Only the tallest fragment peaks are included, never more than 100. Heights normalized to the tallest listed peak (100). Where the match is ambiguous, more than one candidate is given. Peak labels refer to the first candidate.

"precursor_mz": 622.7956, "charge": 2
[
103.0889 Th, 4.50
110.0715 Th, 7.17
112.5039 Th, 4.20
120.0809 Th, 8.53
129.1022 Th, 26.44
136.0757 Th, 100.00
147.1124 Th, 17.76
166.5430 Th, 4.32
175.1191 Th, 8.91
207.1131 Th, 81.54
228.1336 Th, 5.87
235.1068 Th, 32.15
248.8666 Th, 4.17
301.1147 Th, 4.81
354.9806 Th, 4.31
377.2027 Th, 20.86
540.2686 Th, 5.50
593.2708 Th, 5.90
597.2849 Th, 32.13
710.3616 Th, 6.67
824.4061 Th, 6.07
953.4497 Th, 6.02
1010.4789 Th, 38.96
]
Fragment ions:
  147.1124 y1 +K
  377.2027 y3 +SE(me)
  540.2686 y4 +Y
  597.2849 y5 +G
  710.3616 y6 +I
  824.4061 y7 +N
  953.4497 y8 +E
  1010.4789 y9 +G
  235.1068 b2 +AY
  129.1022 y1-H2O
  207.1131 a2
  228.1336 internal NI
  301.1147 internal GEN
  136.0757 immonium Y
Candidates:
1. AYGENIGYSE(me)K (confidence 0.90)
Molecular formula: C55H81N13O20; Intensity explained: 88%; Bonds covered: 8 of 10; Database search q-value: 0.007; Source protein: Sodium/potassium-transporting ATPase subunit beta-1 (ATP1B1, P05026); Protein positions: 278-288; Measured neutral mass: 1243.577 Da

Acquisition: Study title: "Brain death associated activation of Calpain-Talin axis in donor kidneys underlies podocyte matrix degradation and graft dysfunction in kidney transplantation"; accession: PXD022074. Species: Homo sapiens. Experimental condition: run type: fraction series; material: kidney cortex biopsy, pooled; fraction: gel slice 13. Proteolysis: trypsin. Instrument for these spectra: Q Exactive HF.